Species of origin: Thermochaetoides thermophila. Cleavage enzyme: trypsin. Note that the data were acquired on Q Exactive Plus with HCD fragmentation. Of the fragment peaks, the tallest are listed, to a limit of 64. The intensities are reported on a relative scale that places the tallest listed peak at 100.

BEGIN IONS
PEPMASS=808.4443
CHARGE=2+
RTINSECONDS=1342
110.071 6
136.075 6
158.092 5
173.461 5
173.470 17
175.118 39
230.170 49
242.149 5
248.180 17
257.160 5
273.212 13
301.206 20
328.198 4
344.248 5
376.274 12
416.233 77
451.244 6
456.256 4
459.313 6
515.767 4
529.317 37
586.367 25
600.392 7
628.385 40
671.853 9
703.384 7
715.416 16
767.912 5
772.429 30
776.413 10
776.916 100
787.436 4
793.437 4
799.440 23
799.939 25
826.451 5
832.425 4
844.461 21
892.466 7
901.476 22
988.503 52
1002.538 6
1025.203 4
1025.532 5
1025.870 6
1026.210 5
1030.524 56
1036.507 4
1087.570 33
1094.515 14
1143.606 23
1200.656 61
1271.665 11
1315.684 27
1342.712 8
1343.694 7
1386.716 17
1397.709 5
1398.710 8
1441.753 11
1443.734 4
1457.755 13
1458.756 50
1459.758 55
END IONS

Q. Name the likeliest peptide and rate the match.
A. [TMT6plex]-ADLVSEGELQAVR
Certainty: near certain

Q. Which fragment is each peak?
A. 158.092 y_1-17 | 175.118 y_1 | 230.170 whole tag | 242.149 LQ internal | 257.160 y_2-17 | 273.212 a_1 | 301.206 b_1 | 328.198 y_3-17 | 416.233 b_2 | 451.244 y_8(2+) | 456.256 y_4-17 | 529.317 b_3 | 586.367 y_5 | 600.392 a_4 | 628.385 b_4 | 715.416 b_5 | 772.429 y_7 | 799.440 p-18(2+) | 799.939 p-18(2+) 13C | 826.451 b_6-18 | 844.461 b_6 | 901.476 b_7 | 988.503 y_9 | 1030.524 b_8 | 1087.570 y_10 | 1143.606 b_9 | 1200.656 y_11 | 1271.665 b_10 | 1315.684 y_12 | 1342.712 b_11

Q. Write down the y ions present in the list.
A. y1, y5, y7, y8, y9, y10, y11 and y12.

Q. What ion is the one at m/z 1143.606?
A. What appears at m/z 1143.606 is b_9, namely the first 9 residues (ADLVSEGEL), charge 1+.

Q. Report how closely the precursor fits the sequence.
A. Taking 808.4463 as the calculated m/z, the error equals -2.4 ppm.